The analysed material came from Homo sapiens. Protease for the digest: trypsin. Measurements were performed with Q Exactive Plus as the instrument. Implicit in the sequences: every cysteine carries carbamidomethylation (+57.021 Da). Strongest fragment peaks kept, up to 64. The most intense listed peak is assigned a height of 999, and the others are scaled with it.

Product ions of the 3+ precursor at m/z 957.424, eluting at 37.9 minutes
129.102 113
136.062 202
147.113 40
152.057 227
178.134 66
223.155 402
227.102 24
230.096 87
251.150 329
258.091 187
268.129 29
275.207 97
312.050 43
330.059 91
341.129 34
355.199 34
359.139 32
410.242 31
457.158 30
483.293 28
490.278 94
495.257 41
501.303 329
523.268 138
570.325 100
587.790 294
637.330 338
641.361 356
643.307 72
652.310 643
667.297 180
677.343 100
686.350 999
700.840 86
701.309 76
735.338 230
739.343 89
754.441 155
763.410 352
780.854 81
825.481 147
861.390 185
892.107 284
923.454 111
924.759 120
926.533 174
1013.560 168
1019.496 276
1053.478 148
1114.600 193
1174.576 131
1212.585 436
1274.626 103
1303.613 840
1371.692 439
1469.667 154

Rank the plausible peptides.
HIKEEPLS(ph)EEEPCTSTAIAS(ph)PEKK, almost certain

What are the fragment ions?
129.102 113 y1-H2O
136.062 202 unknown
147.113 40 y1
152.057 227 unknown
178.134 66 unknown
223.155 402 a2
227.102 24 internal EP
230.096 87 internal PC-CO
251.150 329 b2
258.091 187 internal PC
268.129 29 unknown
275.207 97 y2
312.050 43 unknown
330.059 91 unknown
341.129 34 internal PCT-H2O
355.199 34 internal PEK
359.139 32 internal PCT
410.242 31 unknown
457.158 30 unknown
483.293 28 y4-H2O
490.278 94 b4-H2O
495.257 41 unknown
501.303 329 y4
523.268 138 b9-H3PO4 2+
570.325 100 y5-H3PO4
587.790 294 b10-H3PO4 2+
637.330 338 b5
641.361 356 y6-H3PO4
643.307 72 unknown
652.310 643 b11-H3PO4 2+
667.297 180 unknown
677.343 100 unknown
686.350 999 y13-H3PO4 2+
700.840 86 b12-H3PO4 2+
701.309 76 unknown
735.338 230 y13 2+
739.343 89 y6
754.441 155 y7-H3PO4
763.410 352 unknown
780.854 81 b13-H3PO4 2+
825.481 147 y8-H3PO4
861.390 185 unknown
892.107 284 unknown
923.454 111 y8
924.759 120 prec-H3PO4 3+
926.533 174 y9-H3PO4
1013.560 168 y10-H3PO4
1019.496 276 unknown
1053.478 148 unknown
1114.600 193 y11-H3PO4
1174.576 131 b10-H3PO4
1212.585 436 y11
1274.626 103 unknown
1303.613 840 b11-H3PO4
1371.692 439 y13-H3PO4
1469.667 154 y13

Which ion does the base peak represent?
You are looking at y13-H3PO4 2+ at m/z 686.350, which corresponds to the last 13 residues (PCTSTAIASPEKK), charge 2+ after loss of phosphoric acid.

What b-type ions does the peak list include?
b2 and b5.